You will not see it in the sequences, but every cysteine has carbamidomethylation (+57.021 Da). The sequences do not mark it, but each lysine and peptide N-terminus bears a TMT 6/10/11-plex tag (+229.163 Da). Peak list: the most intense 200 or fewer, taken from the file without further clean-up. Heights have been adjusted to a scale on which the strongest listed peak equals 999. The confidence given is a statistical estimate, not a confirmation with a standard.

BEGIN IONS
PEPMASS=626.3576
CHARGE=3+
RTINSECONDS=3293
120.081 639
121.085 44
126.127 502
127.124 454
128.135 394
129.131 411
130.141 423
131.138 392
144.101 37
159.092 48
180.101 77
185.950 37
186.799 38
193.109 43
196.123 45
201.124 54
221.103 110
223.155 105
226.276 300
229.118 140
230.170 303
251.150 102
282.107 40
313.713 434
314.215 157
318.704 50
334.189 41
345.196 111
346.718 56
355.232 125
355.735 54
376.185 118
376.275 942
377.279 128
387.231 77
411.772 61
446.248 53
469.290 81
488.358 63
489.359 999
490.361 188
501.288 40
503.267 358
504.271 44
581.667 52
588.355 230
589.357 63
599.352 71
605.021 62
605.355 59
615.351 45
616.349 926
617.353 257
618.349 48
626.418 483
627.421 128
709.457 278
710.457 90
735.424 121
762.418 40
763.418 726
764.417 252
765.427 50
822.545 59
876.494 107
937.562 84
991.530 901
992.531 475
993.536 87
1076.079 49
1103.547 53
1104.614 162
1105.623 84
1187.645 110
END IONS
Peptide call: DTGIFLDLM(+15.99)HLK (0.99)
PTMs: oxidation on M9
Elemental formula: C80[13C]8H143N17[15N]2O23S
Matched intensity: 87%
Bond coverage: 11 of 11
Species: Homo sapiens
Measured neutral mass: 1876.051 Da
Interpreted peaks: 120.081 immonium F, 121.085 immonium F+i, 126.127 reporter, 127.124 reporter, 128.135 reporter, 129.131 reporter, 130.141 reporter, 131.138 reporter, 201.124 int. LD-28, 223.155 int. HL-28, 229.118 int. LD, 230.170 cleaved tag, 251.150 int. HL, 313.713 y3^2, 314.215 y3^2+i, 345.196 b1, 355.232 y4-64^2, 355.735 y4-64^2+i, 376.185 int. FLD, 376.275 y1, 377.279 y1+i, 387.231 y4^2, 446.248 b2, 469.290 y6-64^2, 489.359 y2, 490.361 y2+i, 501.288 y6^2, 503.267 b3, 504.271 b3+i, 588.355 a4, 589.357 a4+i, 605.021 parent-64^3, 605.355 parent-64^3+i, 616.349 b4, 617.353 b4+i, 709.457 y4-64, 710.457 y4-64+i, 735.424 a5, 763.418 b5, 764.417 b5+i, 765.427 b5+2i, 822.545 y5-64, 876.494 b6, 937.562 y6-64, 991.530 b7, 992.531 b7+i, 993.536 b7+2i, 1104.614 b8, 1105.623 b8+i, 1187.645 b9-64

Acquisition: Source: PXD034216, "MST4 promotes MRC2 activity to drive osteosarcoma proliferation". The material is from Homo sapiens. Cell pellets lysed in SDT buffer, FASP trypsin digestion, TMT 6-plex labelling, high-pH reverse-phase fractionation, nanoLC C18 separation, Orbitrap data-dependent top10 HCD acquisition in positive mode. Conditions of this sample: strain: SaOS-2; material: osteosarcoma cells; tmt mix: MST4 overexpression and empty vector control, three replicates each. Protease: trypsin. Tandem mass spectra were obtained on Orbitrap Fusion by means of HCD fragmentation.